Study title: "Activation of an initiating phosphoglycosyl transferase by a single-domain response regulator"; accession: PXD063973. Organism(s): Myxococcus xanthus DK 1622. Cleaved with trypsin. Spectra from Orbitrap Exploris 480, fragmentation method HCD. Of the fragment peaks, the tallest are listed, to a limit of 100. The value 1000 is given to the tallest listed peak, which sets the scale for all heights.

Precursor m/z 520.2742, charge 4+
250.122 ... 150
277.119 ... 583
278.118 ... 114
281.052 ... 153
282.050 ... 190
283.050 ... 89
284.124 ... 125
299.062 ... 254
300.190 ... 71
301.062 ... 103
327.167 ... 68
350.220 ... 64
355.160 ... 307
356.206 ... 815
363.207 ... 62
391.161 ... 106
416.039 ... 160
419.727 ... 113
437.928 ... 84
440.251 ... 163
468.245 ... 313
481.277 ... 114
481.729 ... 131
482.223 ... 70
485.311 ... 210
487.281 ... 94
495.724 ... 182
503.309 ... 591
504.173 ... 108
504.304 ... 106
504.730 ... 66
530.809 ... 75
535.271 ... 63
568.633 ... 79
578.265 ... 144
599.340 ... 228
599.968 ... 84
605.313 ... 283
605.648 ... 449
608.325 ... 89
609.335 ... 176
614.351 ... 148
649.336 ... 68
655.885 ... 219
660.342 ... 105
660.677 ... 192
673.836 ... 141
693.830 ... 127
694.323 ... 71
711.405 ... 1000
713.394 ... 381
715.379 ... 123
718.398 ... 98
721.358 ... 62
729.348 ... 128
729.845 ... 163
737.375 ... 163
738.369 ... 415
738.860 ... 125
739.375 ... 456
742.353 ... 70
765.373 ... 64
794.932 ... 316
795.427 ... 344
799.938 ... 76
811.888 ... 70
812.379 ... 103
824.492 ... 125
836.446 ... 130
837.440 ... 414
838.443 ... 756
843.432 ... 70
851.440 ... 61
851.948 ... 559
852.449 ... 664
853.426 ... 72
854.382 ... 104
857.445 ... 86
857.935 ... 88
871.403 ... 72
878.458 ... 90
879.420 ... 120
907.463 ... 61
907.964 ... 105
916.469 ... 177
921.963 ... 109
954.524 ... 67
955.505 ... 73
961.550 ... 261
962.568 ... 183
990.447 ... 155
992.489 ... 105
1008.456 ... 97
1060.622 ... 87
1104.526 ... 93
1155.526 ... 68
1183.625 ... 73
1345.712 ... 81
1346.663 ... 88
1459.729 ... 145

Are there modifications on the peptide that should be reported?
No, there is none to report.

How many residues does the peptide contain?
Its length is 18 residues.

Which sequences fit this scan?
{"VFENYDIHVHLPEGAIPK": 0.99}

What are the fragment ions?
- internal-PEG, 284.124
- internal-IHV, 350.220
- internal-PEGA, 355.160
- y7++, 356.206
- internal-FEN, 391.161
- internal-PEGAI, 468.245
- y9++, 481.277
- y5, 485.311
- internal-IHVH, 487.281
- y10++, 530.809
- y11++, 599.340
- y6, 614.351
- y12++, 655.885
- y17+++, 660.342
- y17+++ isotope, 660.677
- y7, 711.405
- y13++, 713.394
- y14++, 794.932
- y14++ isotope, 795.427
- y8, 824.492
- y15-NH3++, 843.432
- y15++, 851.948
- y15++ isotope, 852.449
- y16-H2O++, 907.463
- y16-NH3++, 907.964
- y16++, 916.469
- y9, 961.550
- y10, 1060.622

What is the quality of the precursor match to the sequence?
Since the calculated m/z is 520.2731, the error works out to +2.1 ppm.

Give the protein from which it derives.
Lon protease 1 (lon1, P36773), residues 670 to 687; the same sequence is also encoded elsewhere (other genes: 1).

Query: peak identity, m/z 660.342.
m/z 660.342 represents y17+++, namely the last 17 residues (FENYDIHVHLPEGAIPK), charge 3+.

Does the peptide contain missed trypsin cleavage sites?
Zero.